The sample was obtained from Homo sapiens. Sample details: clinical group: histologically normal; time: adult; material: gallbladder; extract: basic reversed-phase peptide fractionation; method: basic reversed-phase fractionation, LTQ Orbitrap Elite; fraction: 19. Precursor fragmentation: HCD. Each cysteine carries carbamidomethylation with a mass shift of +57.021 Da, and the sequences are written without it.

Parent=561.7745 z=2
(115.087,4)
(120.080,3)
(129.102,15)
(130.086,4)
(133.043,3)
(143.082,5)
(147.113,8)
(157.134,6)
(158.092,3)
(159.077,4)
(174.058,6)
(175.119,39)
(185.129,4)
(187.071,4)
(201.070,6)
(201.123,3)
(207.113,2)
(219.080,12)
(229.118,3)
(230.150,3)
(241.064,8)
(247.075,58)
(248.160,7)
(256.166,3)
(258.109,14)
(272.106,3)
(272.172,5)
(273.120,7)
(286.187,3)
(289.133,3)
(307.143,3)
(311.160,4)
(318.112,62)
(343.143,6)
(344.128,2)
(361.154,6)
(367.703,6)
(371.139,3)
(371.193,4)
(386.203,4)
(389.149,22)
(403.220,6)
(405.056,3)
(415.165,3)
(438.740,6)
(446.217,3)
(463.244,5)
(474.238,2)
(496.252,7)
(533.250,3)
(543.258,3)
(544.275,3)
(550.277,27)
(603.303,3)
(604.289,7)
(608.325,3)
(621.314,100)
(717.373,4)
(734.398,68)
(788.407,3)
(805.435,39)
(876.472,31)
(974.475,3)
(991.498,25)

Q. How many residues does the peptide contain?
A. The peptide is 10 residues long.

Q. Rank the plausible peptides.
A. MDAAIASCKR - 0.99

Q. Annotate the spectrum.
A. 115.087 is internal-AA-CO, 133.043 is imm. C(cam), 143.082 is internal-AA, 157.134 is internal-AI-CO, 158.092 is y1-NH3, 159.077 is internal-AS, 175.119 is y1, 185.129 is internal-AI, 187.071 is internal-DA, 219.080 is a2, 247.075 is b2, 256.166 is internal-AAI, 258.109 is internal-DAA, 286.187 is y2-NH3, 289.133 is internal-CK, 311.160 is y5^2+, 318.112 is b3, 361.154 is a4, 367.703 is y6^2+, 371.139 is b4-H2O, 371.193 is internal-DAAI, 389.149 is b4, 403.220 is y7^2+, 438.740 is y8^2+, 446.217 is y3-NH3, 463.244 is y3, 496.252 is y9^2+, 533.250 is y4-NH3, 550.277 is y4, 603.303 is y5-H2O, 604.289 is y5-NH3, 621.314 is y5, 717.373 is y6-NH3, 734.398 is y6, 788.407 is y7-NH3, 805.435 is y7, 876.472 is y8, 974.475 is y9-NH3, 991.498 is y9